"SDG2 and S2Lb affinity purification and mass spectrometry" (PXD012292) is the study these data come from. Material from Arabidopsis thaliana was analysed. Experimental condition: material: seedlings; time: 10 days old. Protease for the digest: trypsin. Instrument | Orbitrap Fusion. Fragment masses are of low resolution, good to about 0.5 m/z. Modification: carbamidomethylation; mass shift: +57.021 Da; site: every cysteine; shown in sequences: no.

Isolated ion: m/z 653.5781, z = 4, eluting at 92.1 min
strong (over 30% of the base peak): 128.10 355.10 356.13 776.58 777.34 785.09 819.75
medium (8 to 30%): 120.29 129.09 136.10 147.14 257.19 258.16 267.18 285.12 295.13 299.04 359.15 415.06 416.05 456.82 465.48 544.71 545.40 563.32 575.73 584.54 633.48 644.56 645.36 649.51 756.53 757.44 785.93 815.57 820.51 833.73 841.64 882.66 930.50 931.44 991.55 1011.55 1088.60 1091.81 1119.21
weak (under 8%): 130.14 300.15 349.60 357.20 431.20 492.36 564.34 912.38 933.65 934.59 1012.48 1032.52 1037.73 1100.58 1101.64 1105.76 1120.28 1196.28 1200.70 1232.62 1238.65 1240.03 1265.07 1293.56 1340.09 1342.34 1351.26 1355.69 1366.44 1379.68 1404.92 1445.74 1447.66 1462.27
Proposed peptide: (ac)-LEGDRESTLGFVDLLRDDYVEK (prob. 0.85)
Modifications: acetylation on the N-terminus
Molecular formula: C114H179N29O41
Calculated monoisotopic mass: 2610.2813 Da
Error: +0.8 ppm
Protein: Ribulose bisphosphate carboxylase large chain (rbcL, O03042)
Location: 335-356
Organism: Arabidopsis thaliana
Precursor neutral mass: 2610.283 Da
Stretches of unproven order: D4-S7, F11-V12, L14-Y19, V20-E21
Peak assignments: y20³⁺ at 776.58 | y13²⁺ at 785.09 | y21³⁺ at 819.75 | a1 at 128.10 | b2 at 285.12 | y14²⁺ at 841.64 | y10²⁺ at 633.48 | a2 at 257.19 | b8 at 930.50 | b7²⁺ at 415.06 | b2-H2O at 267.18 | y19³⁺ at 757.44 | y12²⁺ at 756.53 | b8 isotope at 931.44 | y9²⁺ at 575.73 | Imm-Y at 136.10 | y1 at 147.14 | b19²⁺ at 1119.21 | Imm-F at 120.29 | b8-H2O at 912.38 | b10 at 1100.58 | b10 isotope at 1101.64